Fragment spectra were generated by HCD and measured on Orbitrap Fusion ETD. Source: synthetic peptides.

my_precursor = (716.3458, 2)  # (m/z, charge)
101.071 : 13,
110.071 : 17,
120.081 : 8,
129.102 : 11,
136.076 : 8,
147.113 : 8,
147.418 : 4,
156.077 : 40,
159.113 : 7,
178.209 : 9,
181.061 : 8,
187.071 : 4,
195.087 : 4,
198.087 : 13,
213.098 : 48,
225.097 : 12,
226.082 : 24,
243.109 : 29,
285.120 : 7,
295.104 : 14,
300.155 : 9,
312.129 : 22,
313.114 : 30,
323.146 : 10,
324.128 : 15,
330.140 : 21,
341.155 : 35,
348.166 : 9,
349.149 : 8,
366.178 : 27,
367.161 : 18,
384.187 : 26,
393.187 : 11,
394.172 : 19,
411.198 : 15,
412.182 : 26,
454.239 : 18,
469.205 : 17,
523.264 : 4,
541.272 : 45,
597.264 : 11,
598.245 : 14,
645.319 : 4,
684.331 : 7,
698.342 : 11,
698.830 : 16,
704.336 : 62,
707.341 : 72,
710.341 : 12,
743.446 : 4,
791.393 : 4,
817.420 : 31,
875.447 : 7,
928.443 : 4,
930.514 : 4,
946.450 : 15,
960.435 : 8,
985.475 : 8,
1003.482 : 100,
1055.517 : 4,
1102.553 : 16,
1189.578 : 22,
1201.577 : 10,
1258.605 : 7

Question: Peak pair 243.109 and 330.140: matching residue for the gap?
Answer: Gap: 87.031 | Match: serine (S) | Residue mass: 87.032

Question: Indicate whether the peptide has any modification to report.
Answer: No reportable modification.

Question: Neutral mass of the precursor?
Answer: Applying (m/z − 1.00728) × 2 yields 1430.677 Da.

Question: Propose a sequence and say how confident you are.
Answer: QNSVGEIYSLQGH
Certainty: secure, 99%

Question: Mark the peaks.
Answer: 156.077 y1+ +H | 213.098 y2+ +G | 341.155 y3+ +Q | 454.239 y4+ +L | 541.272 y5+ +S | 704.336 y6+ +Y | 817.420 y7+ +I | 946.450 y8+ +E | 1003.482 y9+ +G | 1102.553 y10+ +V | 1189.578 y11+ +S | 243.109 b2+ +QN | 330.140 b3+ +S | 195.087 y2-H2O+ | 323.146 y3-H2O+ | 324.128 y3-NH3+ | 523.264 y5-H2O+ | 928.443 y8-H2O+ | 985.475 y9-H2O+ | 225.097 b2-H2O+ | 226.082 b2-NH3+ | 312.129 b3-H2O+ | 313.114 b3-NH3+ | 411.198 b4-H2O+ | 412.182 b4-NH3+ | 469.205 b5-NH3+ | 597.264 b6-H2O+ | 598.245 b6-NH3+ | 710.341 b7-H2O+ | 960.435 b9-H2O+ | 1201.577 b11-H2O+ | 1258.605 b12-H2O+ | 101.071 a1+ | 707.341 prec-H2O++ | 187.071 internal GE | 300.155 internal GEI | 110.071 imm H | 136.076 imm Y

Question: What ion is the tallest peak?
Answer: The signal at m/z 1003.482 corresponds to y9+, namely the last 9 residues (GEIYSLQGH), charge 1+.